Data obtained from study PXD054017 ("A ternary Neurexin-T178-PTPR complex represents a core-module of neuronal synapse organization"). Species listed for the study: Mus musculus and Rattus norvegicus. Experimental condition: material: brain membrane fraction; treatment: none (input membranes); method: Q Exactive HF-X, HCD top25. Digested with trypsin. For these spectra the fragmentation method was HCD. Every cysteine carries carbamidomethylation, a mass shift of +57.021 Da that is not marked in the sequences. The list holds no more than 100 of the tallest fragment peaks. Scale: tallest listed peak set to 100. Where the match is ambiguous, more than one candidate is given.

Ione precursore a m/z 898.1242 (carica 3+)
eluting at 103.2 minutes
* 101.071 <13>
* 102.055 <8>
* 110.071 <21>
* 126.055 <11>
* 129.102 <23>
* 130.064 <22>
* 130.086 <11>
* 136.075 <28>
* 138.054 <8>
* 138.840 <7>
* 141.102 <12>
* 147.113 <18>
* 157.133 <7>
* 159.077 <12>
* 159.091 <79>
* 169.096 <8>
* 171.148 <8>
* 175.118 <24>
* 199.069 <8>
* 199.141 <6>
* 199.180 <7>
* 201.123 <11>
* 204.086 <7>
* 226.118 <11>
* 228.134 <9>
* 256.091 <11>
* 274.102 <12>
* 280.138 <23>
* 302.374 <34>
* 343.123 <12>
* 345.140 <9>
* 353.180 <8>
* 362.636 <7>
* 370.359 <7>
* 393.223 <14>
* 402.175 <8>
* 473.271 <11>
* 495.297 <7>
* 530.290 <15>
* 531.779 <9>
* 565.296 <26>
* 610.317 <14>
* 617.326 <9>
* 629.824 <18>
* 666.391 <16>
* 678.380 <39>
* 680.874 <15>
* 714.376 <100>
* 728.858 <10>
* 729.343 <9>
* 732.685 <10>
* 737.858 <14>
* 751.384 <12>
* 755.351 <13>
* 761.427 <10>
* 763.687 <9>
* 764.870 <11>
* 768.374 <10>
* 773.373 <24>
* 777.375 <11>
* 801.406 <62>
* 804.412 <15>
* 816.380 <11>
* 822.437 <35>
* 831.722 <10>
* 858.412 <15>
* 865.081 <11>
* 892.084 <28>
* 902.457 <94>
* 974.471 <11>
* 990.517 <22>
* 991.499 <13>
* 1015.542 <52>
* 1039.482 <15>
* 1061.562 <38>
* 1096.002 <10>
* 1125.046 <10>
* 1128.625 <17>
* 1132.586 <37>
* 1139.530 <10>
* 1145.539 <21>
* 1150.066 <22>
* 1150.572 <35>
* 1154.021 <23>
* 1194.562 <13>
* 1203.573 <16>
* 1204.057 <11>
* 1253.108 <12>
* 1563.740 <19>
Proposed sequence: APPEGLLGSPAAASGESALLTSPSGPQTK via the M+1 peak
P(correct): 60%
Competing matches: other (prob. 40%)
Ion assignments:
ion	m/z
y7	714.376
y9	902.457
y8	801.406
y10	1015.542
b7	678.380
b12	1061.562
b13	1132.586
b9	822.437
b6	565.296
y1-H2O	129.102
b11	990.517
b18	1563.740
y1	147.113
y11	1128.625
b9-H2O	804.412
y5	530.290
imm Q	101.071
int(AS)	159.077
a2	141.102
int(SGE)	274.102
int(SGE-H2O)	256.091
int(PQ)	226.118
y1-NH3	130.086
y4	473.271
int(ASGE)	345.140
y6	617.326
y4-H2O^2	228.134
imm E	102.055
b2	169.096